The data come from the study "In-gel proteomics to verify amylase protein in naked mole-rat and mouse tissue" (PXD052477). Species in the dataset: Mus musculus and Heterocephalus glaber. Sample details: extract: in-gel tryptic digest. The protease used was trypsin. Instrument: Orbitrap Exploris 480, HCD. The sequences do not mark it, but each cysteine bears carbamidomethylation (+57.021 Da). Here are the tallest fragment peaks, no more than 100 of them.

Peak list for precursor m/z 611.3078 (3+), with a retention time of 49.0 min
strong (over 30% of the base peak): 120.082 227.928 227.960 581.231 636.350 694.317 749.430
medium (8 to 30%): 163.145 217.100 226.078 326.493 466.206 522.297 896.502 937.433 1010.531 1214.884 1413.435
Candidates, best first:
1. HQEADIQNFINFISR [99%]
Mods: none
Precursor mass error: +0.1 ppm
Explained intensity: 50%
Fragment matches:
120.082,imm(F)
466.206,b4
522.297,y4
581.231,b5
636.350,y5
694.317,b6
749.430,y6
896.502,y7
1010.531,y8